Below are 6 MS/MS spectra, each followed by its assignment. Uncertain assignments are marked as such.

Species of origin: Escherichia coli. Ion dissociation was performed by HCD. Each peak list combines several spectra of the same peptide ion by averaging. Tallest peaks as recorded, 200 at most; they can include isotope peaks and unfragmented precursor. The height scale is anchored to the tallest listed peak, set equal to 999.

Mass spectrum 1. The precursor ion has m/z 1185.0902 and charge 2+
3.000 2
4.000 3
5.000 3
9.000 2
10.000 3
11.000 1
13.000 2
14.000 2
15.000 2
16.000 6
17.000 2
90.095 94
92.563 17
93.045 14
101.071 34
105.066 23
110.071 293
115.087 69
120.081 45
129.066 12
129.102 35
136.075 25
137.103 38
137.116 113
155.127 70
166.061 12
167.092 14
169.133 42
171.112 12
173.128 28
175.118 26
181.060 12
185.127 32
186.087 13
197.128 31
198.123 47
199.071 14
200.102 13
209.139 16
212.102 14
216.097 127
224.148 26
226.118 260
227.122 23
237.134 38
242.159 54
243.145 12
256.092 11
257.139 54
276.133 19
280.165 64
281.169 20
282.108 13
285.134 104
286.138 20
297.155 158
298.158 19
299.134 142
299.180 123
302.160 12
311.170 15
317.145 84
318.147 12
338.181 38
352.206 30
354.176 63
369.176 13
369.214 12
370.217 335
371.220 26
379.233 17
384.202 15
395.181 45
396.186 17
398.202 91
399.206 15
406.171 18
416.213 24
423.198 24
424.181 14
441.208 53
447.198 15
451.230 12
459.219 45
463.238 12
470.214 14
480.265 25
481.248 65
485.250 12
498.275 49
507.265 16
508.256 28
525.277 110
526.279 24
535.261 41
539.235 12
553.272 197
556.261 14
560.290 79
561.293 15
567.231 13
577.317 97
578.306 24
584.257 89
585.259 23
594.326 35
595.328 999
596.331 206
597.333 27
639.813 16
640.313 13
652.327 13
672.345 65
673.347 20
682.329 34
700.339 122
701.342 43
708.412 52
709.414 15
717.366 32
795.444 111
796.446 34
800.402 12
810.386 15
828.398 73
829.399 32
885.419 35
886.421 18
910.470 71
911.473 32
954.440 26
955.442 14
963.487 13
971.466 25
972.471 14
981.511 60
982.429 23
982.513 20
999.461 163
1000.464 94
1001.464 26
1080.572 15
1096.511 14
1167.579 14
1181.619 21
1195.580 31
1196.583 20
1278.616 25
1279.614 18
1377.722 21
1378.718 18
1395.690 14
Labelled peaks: 216.097: b2 +SQ, 317.145: b3 +T, 416.213: b4 +V, 553.272: b5 +H, 700.339: b6 +F, 828.398: b7 +Q, 885.419: b8 +G, 999.461: b9 +N, 1096.511: b10 +P, 1195.580: b11 +V, 1395.690: b13 +TV, 199.071: b2-NH3, 299.134: b3-H2O, 398.202: b4-H2O, 535.261: b5-H2O, 682.329: b6-H2O, 810.386: b7-H2O, 982.429: b9-NH3, 1278.616: b12-H2O, 639.813: b12-H2O++, 525.277: a5, 672.345: a6, 800.402: a7, 971.466: a9, 1167.579: a11, 286.138: int VAN[+0.9840], 297.155: int PQA, 311.170: int NPV, 338.181: int TVH, 354.176: int PQAG, 384.202: int VHF, 441.208: int PQAGS, 447.198: int FQGN, 470.214: int HFQG, 485.250: int TVHF, 101.071: imm Q, 110.071: imm H, 120.081: imm F, 298.158: int PQA isotope, 318.147: b3 isotope, 399.206: b4-H2O isotope, 526.279: a5 isotope, 640.313: b12-H2O++ isotope, 673.347: a6 isotope, 701.342: b6 isotope, 829.399: b7 isotope, 886.421: b8 isotope, 972.471: a9 isotope, 1000.464: b9 isotope, 1001.464: b9 2nd isotope, 1196.583: b11 isotope, 1279.614: b12-H2O isotope
Best match: SQTVHFQGNPVTVAN[+0.9840]SIPQAGSK[+0.9840] (60%); alternatively SQTVHFQGNPVTVANSIPQ[+0.9840]AGSK[+0.9840] (40%)
Same sequence; the site is what is uncertain.

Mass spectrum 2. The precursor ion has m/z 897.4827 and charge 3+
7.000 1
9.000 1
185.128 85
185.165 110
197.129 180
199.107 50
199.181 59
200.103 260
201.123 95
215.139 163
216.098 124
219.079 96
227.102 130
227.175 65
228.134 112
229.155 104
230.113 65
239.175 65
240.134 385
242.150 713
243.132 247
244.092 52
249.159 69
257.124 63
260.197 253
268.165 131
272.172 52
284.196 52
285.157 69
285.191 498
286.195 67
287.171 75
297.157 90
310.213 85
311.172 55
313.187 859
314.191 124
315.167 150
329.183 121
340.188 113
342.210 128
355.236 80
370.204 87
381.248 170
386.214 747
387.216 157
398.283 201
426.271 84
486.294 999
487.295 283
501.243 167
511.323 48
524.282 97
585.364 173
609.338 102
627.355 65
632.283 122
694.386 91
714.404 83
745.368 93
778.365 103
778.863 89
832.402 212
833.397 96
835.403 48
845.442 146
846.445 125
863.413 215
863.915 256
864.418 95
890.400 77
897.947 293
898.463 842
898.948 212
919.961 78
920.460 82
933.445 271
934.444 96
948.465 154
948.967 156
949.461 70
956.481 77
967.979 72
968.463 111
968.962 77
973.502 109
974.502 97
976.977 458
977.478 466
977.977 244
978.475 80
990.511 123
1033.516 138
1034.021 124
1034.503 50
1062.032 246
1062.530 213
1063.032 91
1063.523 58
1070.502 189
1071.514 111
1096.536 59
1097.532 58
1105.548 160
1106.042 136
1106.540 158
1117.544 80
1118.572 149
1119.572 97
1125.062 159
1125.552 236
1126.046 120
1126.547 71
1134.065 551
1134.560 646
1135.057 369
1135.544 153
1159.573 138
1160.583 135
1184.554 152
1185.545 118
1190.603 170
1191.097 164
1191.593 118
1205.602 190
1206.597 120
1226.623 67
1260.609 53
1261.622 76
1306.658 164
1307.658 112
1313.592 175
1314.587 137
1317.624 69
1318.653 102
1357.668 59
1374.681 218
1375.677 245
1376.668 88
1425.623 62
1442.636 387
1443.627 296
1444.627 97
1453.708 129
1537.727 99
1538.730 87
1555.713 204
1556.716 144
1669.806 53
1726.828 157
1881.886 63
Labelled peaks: 260.197: y2 +LK, 486.294: y4 +PE, 585.364: y5 +V, 714.404: y6 +E, 845.442: y7 +M, 973.502: y8 +Q, 1159.573: y9 +W, 1260.609: y10 +T, 1374.681: y12 +GG, 1537.727: y13 +Y, 228.134: b2 +LN, 285.157: b3 +G, 511.323: b5 +LI, 956.481: y8-NH3, 1357.668: y12-NH3, 487.295: y4 isotope, 846.445: y7 isotope, 974.502: y8 isotope, 1160.583: y9 isotope, 1261.622: y10 isotope, 1375.677: y12 isotope, 1376.668: y12 2nd isotope, 1538.730: y13 isotope
Best match: LNGLIKTRGSLYGGTWQMEVPELK (99%)
Share of listed intensity explained: 15%; Order not fixed by the main ion series: L1-N2, K6-L11, P21-E22, L23-K24

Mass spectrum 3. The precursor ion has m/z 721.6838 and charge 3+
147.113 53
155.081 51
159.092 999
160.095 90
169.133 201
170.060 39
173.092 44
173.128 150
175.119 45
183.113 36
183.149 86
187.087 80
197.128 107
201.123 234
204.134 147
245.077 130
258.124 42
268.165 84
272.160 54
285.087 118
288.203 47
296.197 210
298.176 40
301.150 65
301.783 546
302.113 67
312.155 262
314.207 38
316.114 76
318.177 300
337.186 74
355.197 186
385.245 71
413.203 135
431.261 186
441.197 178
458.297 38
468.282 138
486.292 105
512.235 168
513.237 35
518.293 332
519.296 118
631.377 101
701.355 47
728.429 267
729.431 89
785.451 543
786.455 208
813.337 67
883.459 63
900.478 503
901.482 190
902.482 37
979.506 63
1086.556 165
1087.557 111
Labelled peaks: 147.113: y1 +K, 204.134: y2 +G, 318.177: y3 +N, 431.261: y4 +L, 518.293: y5 +S, 631.377: y6 +L, 728.429: y7 +P, 785.451: y8 +G, 900.478: y9 +D, 1086.556: y10 +W, 201.123: b2 +LS, 314.207: b3 +L, 385.245: b4 +A, 301.150: y3-NH3, 883.459: y9-NH3, 183.113: b2-H2O, 296.197: b3-H2O, 468.282: b5-H3PO4, 979.506: b10-H3PO4, 173.128: a2, 155.081: int GP, 169.133: int PV-CO, 197.128: int PV, 245.077: int DE, 258.124: int AW, 268.165: int GPL, 272.160: int SLA, 298.176: int PLS, 302.113: int WD, 312.155: int PVD, 316.114: int DEA, 355.197: int GPLS, 441.197: int PVDE, 512.235: int PVDEA, 159.092: imm W, 160.095: imm W isotope, 513.237: int PVDEA isotope, 519.296: y5 isotope, 729.431: y7 isotope, 786.455: y8 isotope, 901.482: y9 isotope, 902.482: y9 2nd isotope, 1087.557: y10 isotope
Best match: LSLAT[+79.9663]PVDEAWDGPLSLNGK (99%)
Share of listed intensity explained: 83%; Order not fixed by the main ion series: L1-S2, T5-A10

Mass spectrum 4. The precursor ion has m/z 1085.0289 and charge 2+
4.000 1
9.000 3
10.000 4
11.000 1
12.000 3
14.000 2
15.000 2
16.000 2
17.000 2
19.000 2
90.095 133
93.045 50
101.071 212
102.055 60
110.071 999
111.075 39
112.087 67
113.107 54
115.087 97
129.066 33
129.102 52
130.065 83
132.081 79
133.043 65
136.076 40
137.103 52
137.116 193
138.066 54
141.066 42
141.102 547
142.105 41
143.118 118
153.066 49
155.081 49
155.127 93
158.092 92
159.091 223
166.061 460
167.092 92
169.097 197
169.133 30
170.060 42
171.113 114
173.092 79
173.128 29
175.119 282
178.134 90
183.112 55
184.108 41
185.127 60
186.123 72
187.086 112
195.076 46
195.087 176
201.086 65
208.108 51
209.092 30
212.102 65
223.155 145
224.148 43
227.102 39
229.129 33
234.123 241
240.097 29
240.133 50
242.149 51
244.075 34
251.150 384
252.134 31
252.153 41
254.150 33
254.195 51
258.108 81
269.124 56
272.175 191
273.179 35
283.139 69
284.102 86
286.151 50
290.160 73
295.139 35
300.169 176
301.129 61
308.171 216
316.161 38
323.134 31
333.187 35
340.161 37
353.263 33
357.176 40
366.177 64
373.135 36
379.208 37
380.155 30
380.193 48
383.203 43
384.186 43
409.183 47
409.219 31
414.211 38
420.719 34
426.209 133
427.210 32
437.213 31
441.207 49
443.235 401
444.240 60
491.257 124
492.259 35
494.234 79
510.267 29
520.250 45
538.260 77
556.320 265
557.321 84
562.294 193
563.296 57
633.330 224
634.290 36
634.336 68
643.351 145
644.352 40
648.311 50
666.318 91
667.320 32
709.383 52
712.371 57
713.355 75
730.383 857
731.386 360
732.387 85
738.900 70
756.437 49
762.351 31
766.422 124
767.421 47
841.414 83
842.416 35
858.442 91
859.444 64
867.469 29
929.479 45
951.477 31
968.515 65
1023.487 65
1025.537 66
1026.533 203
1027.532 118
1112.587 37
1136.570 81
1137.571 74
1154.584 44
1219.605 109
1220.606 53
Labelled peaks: 175.119: y1 +R, 333.187: y3 +SA, 491.257: y5 +GT, 562.294: y6 +A, 633.330: y7 +A, 730.383: y8 +P, 858.442: y9 +Q, 929.479: y10 +A, 1026.533: y11 +P, 1154.584: y12 +Q, 300.169: b2 +LW, 414.211: b3 +N, 158.092: y1-NH3, 229.129: y2-NH3, 316.161: y3-NH3, 712.371: y8-H2O, 713.355: y8-NH3, 841.414: y9-NH3, 1136.570: y12-H2O, 494.234: b4-NH3, 951.477: b9-CH4SO, 272.175: a2, 240.133: int PAA, 283.139: int PQG, 340.161: int NPQ, 101.071: imm Q, 112.087: imm R-NH3, 159.091: imm W, 273.179: a2 isotope, 492.259: y5 isotope, 563.296: y6 isotope, 634.336: y7 isotope, 731.386: y8 isotope, 732.387: y8 2nd isotope, 842.416: y9-NH3 isotope, 859.444: y9 isotope, 1027.532: y11 isotope, 1137.571: y12-H2O isotope
Best match: LWNPQGM[+15.9949]ATQPAQPAAGTSAR (99%)
Share of listed intensity explained: 33%; Order not fixed by the main ion series: L1-W2, P4-T9, G17-T18, S19-A20

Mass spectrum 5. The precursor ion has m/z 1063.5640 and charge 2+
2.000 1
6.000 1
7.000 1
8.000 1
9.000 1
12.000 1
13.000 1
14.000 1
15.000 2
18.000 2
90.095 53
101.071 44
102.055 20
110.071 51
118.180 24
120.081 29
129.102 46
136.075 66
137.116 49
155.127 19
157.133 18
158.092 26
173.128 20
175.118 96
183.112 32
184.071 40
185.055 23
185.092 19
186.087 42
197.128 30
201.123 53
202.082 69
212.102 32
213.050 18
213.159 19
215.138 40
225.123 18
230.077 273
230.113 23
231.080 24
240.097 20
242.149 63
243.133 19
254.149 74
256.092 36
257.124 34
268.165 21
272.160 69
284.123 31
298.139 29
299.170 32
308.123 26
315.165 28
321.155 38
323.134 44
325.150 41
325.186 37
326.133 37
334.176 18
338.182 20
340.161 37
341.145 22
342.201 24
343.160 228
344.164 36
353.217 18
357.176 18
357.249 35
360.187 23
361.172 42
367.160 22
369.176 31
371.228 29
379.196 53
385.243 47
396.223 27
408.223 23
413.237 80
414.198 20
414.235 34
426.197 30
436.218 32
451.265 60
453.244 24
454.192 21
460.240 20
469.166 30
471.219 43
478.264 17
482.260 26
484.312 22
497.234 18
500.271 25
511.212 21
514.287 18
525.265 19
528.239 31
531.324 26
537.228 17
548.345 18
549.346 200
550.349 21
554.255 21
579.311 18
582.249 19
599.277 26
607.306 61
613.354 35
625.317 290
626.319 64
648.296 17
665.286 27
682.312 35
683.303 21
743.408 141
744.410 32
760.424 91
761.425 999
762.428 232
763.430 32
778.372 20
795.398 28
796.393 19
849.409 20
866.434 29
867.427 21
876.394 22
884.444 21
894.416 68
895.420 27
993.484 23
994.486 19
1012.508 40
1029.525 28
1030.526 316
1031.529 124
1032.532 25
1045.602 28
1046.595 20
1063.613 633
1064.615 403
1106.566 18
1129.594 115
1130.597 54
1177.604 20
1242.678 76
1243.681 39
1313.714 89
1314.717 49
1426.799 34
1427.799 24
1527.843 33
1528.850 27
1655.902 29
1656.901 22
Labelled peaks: 155.127: y1 +K[+8.0142], 549.346: y4 +R[+10.0083]VE, 761.425: y6 +PD, 1030.526: y9 +PGD, 1129.594: y10 +V, 1242.678: y11 +I, 1313.714: y12 +A, 1426.799: y13 +L, 1527.843: y14 +T, 1655.902: y16 +GA, 230.077: b2 +ND, 343.160: b3 +L, 471.219: b4 +Q, 528.239: b5 +G, 599.277: b6 +A, 884.444: b9 +TLA, 137.116: y1-H2O, 743.408: y6-H2O, 1012.508: y9-H2O, 213.050: b2-NH3, 325.150: b3-H2O, 326.133: b3-NH3, 454.192: b4-NH3, 511.212: b5-NH3, 582.249: b6-NH3, 682.312: b7-H2O, 683.303: b7-NH3, 795.398: b8-H2O, 866.434: b9-H2O, 202.082: a2, 315.165: a3, 158.092: int QG-CO, 186.087: int QG, 197.128: int VP, 212.102: int GAT-H2O, 213.159: int IV, 215.138: int TL, 230.113: int GAT, 242.149: int LQ, 254.149: int VPG, 257.124: int QGA, 299.170: int LQG, 357.176: int DLQ, 367.160: int PGDP, 369.176: int VPGD, 379.196: int PDR[+10.0083], 414.198: int DLQG, 478.264: int PDR[+10.0083]V, 607.306: int PDR[+10.0083]VE, 648.296: int PGDPDR[+10.0083], 101.071: imm Q, 102.055: imm E, 231.080: b2 isotope, 344.164: b3 isotope, 550.349: y4 isotope, 744.410: y6-H2O isotope, 762.428: y6 isotope, 763.430: y6 2nd isotope, 796.393: b8-H2O isotope, 867.427: b9-H2O isotope, 1031.529: y9 isotope, 1032.532: y9 2nd isotope, 1130.597: y10 isotope, 1243.681: y11 isotope, 1314.717: y12 isotope, 1427.799: y13 isotope, 1528.850: y14 isotope, 1656.901: y16 isotope
Best match: NDLQGATLAIVPGDPDR[+10.0083]VEK[+8.0142] (99%)
Share of listed intensity explained: 55%; Order not fixed by the main ion series: N1-D2, P12-D14, P15-D16, R17-E19

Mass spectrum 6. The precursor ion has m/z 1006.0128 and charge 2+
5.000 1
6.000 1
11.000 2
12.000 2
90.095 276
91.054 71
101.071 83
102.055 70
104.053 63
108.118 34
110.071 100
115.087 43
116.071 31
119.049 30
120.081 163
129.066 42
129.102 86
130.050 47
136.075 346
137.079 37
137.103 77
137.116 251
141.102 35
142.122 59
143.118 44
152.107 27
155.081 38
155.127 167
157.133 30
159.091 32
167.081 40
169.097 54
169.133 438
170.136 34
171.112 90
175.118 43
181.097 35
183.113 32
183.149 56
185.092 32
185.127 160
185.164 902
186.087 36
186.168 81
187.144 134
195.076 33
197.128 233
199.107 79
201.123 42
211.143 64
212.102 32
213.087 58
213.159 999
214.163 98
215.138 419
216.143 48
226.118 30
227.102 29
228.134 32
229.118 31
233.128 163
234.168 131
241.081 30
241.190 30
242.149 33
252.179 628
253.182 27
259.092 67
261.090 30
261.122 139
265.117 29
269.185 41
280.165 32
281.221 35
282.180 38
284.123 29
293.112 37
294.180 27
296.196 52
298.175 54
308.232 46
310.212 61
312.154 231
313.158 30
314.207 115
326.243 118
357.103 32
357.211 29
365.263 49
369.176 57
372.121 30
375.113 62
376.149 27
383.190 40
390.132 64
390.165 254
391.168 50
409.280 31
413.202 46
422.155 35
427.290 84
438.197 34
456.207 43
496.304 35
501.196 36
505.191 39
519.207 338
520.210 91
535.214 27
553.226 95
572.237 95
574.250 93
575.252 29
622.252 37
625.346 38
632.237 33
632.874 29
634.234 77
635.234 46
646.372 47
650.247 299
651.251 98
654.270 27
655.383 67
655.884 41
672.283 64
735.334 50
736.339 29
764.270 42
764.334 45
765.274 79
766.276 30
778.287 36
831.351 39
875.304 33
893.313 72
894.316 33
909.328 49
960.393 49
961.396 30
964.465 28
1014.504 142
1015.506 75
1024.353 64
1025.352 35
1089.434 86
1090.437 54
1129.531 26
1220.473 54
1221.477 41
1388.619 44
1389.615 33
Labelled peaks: 155.127: y1 +K[+8.0142], 252.179: y2 +P, 365.263: y3 +I, 496.304: y4 +M, 625.346: y5 +E, 1014.504: y8 +PYE, 1129.531: y9 +D, 1388.619: y12 +DGS, 213.159: b2 +LV, 326.243: b3 +I, 427.290: b4 +T, 137.116: y1-H2O, 234.168: y2-H2O, 735.334: y13-H2O++, 308.232: b3-H2O, 409.280: b4-H2O, 185.164: a2, 280.165: int TPV-H2O, 296.196: int VIT-H2O, 298.175: int TPV, 312.154: int PVD, 314.207: int VIT, 369.176: int PVDG, 372.121: int EEM-H2O, 375.113: int DGSD, 376.149: int DPY, 390.132: int EEM, 390.165: int PYE, 413.202: int TPVD, 422.155: int YEE, 456.207: int PVDGS, 505.191: int DPYE, 519.207: int PYEE, 650.247: int PYEEM, 102.055: imm E, 104.053: imm M, 136.075: imm Y, 137.079: imm Y isotope, 186.168: a2 isotope, 214.163: b2 isotope, 253.182: y2 isotope, 313.158: int PVD isotope, 391.168: int PYE isotope, 520.210: int PYEE isotope, 651.251: int PYEEM isotope, 1015.506: y8 isotope, 1389.615: y12 isotope
Best match: LVITPVDGSDPYEEMIPK[+8.0142] (99%)
Share of listed intensity explained: 51%; Order not fixed by the main ion series: L1-V2, P5-V6, D7-S9, P11-E13